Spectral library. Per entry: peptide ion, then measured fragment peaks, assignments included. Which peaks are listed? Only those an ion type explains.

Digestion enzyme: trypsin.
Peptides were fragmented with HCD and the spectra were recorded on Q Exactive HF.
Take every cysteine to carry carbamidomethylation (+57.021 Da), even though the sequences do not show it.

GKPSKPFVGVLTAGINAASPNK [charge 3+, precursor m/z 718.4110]
169.097 9 b2-NH3
186.124 60 b2
197.129 10 int. LT-H2O
212.103 21 int. PN
215.140 9 int. LT
216.134 11 int. SK
217.133 9 int. PF-CO
228.134 48 int. IN
245.129 26 int. PF
257.125 11 int. NAA
261.158 12 y2
313.187 32 int. KPS
341.183 24 y3-NH3
344.197 12 int. PFV
358.209 83 y3
445.243 57 y4
498.300 12 b5
500.287 20 int. PFVGV
516.277 29 y5
587.318 35 y6
670.393 11 b14++
683.335 21 y7-H2O
701.356 71 y7
814.448 26 y8
871.467 100 y9
942.503 77 y10
984.557 19 y20++
997.583 21 b10
1043.548 83 y11
1156.633 37 y12
1312.719 9 y14
1313.732 11 y14 isotope
1655.925 12 y17
Chance of being right: 99%

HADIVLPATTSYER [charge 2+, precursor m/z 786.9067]
110.072 68 imm. H
136.077 17 imm. Y
175.119 46 y1
181.108 26 a2
209.103 54 b2
306.119 25 b3-H2O
324.129 31 b3
409.221 12 a4
437.212 44 b4
536.283 29 b5
649.367 22 b6
756.358 10 y6
924.443 100 y8
1037.526 38 y9
Chance of being right: 99%